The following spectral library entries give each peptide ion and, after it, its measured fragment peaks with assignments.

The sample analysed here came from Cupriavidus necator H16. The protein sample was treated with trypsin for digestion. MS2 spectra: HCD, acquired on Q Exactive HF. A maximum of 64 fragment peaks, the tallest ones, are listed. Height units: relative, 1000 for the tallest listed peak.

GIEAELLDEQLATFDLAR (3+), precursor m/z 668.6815
BEGIN PEAKS
143.118 ; intensité 702 "a2"
155.082 ; intensité 53 "int. AT-H2O"
171.076 ; intensité 54
171.113 ; intensité 351 "b2"
173.092 ; intensité 63 "int. AT"
175.119 ; intensité 133 "y1"
183.077 ; intensité 50 "int. EA-H2O"
199.181 ; intensité 52
201.087 ; intensité 129 "int. EA"
215.139 ; intensité 60 "int. IE-CO"
217.082 ; intensité 43 "int. DE-CO"
221.129 ; intensité 60
229.118 ; intensité 62 "int. LD"
240.098 ; intensité 58 "int. EQ-H2O"
242.114 ; intensité 115
243.133 ; intensité 86 "int. IE"
245.077 ; intensité 132 "int. DE"
246.156 ; intensité 64 "y2"
258.109 ; intensité 81 "int. EQ"
260.124 ; intensité 74
300.155 ; intensité 199 "b3"
312.119 ; intensité 74 "int. EAE-H2O"
314.171 ; intensité 112 "int. IEA"
330.130 ; intensité 107 "int. EAE"
358.160 ; intensité 44 "int. LDE"
359.028 ; intensité 50
359.240 ; intensité 273 "y3"
371.193 ; intensité 117 "b4"
373.136 ; intensité 140 "int. DEQ"
397.208 ; intensité 81
425.203 ; intensité 88
443.214 ; intensité 58 "int. IEAE"
472.242 ; intensité 52 "a5"
474.267 ; intensité 301 "y4"
482.225 ; intensité 54 "b5-H2O"
486.219 ; intensité 115 "int. LDEQ"
500.234 ; intensité 153 "b5"
510.293 ; intensité 53
557.673 ; intensité 44
585.324 ; intensité 52 "a6"
599.303 ; intensité 76
613.320 ; intensité 182 "b6"
621.336 ; intensité 454 "y5"
623.384 ; intensité 48
722.383 ; intensité 829 "y6"
726.403 ; intensité 114 "b7"
775.410 ; intensité 197 "y7-H2O"
793.421 ; intensité 1000 "y7"
841.431 ; intensité 80 "b8"
888.493 ; intensité 103 "y8-H2O"
906.505 ; intensité 394 "y8"
910.484 ; intensité 53
934.547 ; intensité 168
935.550 ; intensité 218
970.476 ; intensité 58 "b9"
1017.539 ; intensité 51 "y9-NH3"
1034.563 ; intensité 108 "y9"
1098.532 ; intensité 91 "b10"
1120.613 ; intensité 42
1163.603 ; intensité 69 "y10"
1260.624 ; intensité 60 "y11-H2O"
1261.622 ; intensité 63 "y11-H2O 13C"
1278.634 ; intensité 161 "y11"
1391.719 ; intensité 50 "y12"
END PEAKS
Certainty: 99%

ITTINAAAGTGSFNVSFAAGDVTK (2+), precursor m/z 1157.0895
BEGIN PEAKS
186.087 ; intensité 75 "int. NA"
187.144 ; intensité 125 "a2"
197.129 ; intensité 90 "b2-H2O"
215.139 ; intensité 134 "b2"
248.160 ; intensité 117 "y2"
257.124 ; intensité 92 "int. NAA"
280.166 ; intensité 168
298.176 ; intensité 552 "b3-H2O"
299.173 ; intensité 88 "int. INA"
316.186 ; intensité 115 "b3"
328.161 ; intensité 73 "int. NAAA"
329.182 ; intensité 79 "int. TIN"
347.229 ; intensité 86 "y3"
370.208 ; intensité 77 "int. INAA"
400.219 ; intensité 85 "int. TINA"
401.275 ; intensité 74
411.260 ; intensité 114 "b4-H2O"
430.231 ; intensité 63 "int. TTIN"
441.246 ; intensité 64
453.245 ; intensité 80
465.246 ; intensité 65
483.257 ; intensité 131
501.267 ; intensité 114 "y5-H2O"
519.279 ; intensité 294 "y5"
526.287 ; intensité 81 "b5-NH3"
536.283 ; intensité 93
537.264 ; intensité 58
543.313 ; intensité 60 "b5"
554.293 ; intensité 156
572.303 ; intensité 82 "y6-H2O"
590.315 ; intensité 282 "y6"
596.341 ; intensité 106 "b6-H2O"
597.325 ; intensité 88 "b6-NH3"
607.320 ; intensité 73
608.303 ; intensité 58
614.350 ; intensité 147 "b6"
625.330 ; intensité 108
640.367 ; intensité 65
643.340 ; intensité 70 "y7-H2O"
661.351 ; intensité 343 "y7"
667.377 ; intensité 100 "b7-H2O"
668.365 ; intensité 78 "b7-NH3"
685.389 ; intensité 103 "b7"
738.415 ; intensité 78 "b8-H2O"
756.424 ; intensité 68 "b8"
808.420 ; intensité 203 "y8"
895.452 ; intensité 583 "y9"
994.522 ; intensité 139 "y10"
1108.564 ; intensité 220 "y11"
1255.631 ; intensité 177 "y12"
1342.663 ; intensité 156 "y13"
1399.685 ; intensité 553 "y14"
1500.732 ; intensité 273 "y15"
1539.744 ; intensité 101 "y16-H2O"
1540.743 ; intensité 110 "y16-H2O 13C"
1557.754 ; intensité 1000 "y16"
1610.781 ; intensité 91 "y17-H2O"
1611.783 ; intensité 98 "y17-H2O 13C"
1628.792 ; intensité 762 "y17"
1681.818 ; intensité 73 "y18-H2O"
1699.830 ; intensité 546 "y18"
1770.868 ; intensité 233 "y19"
1867.887 ; intensité 69 "y20-NH3"
1884.911 ; intensité 280 "y20"
END PEAKS
Certainty: 99%

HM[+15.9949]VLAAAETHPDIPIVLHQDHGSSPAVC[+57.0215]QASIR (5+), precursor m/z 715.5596
BEGIN PEAKS
258.145 ; intensité 265
277.121 ; intensité 58
285.102 ; intensité 123 "b2"
289.097 ; intensité 56 "int. C[+57.0215]Q"
329.218 ; intensité 57
357.213 ; intensité 99
367.684 ; intensité 195 "y6++"
375.235 ; intensité 189 "y3"
428.250 ; intensité 51
446.272 ; intensité 381 "y4"
501.263 ; intensité 183 "y9++"
539.261 ; intensité 97 "b10++"
557.303 ; intensité 80 "y5-NH3"
574.331 ; intensité 481 "y5"
630.347 ; intensité 100
635.316 ; intensité 58
635.567 ; intensité 60
639.567 ; intensité 204
639.818 ; intensité 292
644.070 ; intensité 94
644.320 ; intensité 97
645.300 ; intensité 73 "b12++"
663.831 ; intensité 77
664.080 ; intensité 88
679.344 ; intensité 63
686.092 ; intensité 176
686.343 ; intensité 266
686.593 ; intensité 189
701.843 ; intensité 209 "b13++"
705.376 ; intensité 63
706.878 ; intensité 57
717.326 ; intensité 53
717.378 ; intensité 157
734.361 ; intensité 1000 "y6"
806.912 ; intensité 81 "b15++"
807.412 ; intensité 96 "b15++ 13C"
818.425 ; intensité 94
829.413 ; intensité 75 "b23+++"
833.429 ; intensité 374 "y7"
839.408 ; intensité 71 "b8"
846.420 ; intensité 71
848.426 ; intensité 57
852.421 ; intensité 270
856.446 ; intensité 82 "b16++"
858.423 ; intensité 181 "b24+++"
875.408 ; intensité 58 "y16++"
893.121 ; intensité 68
904.468 ; intensité 114 "y8"
913.490 ; intensité 51
914.453 ; intensité 439 "b26+++"
919.467 ; intensité 109
940.455 ; intensité 85 "b9"
941.511 ; intensité 127
947.473 ; intensité 226 "b27+++"
1001.524 ; intensité 364 "y9"
1009.431 ; intensité 55
1018.506 ; intensité 173
1032.550 ; intensité 59
1072.563 ; intensité 271
1073.566 ; intensité 381
1172.629 ; intensité 65
1218.621 ; intensité 93
1243.671 ; intensité 63
1339.681 ; intensité 54
END PEAKS
Certainty: 99%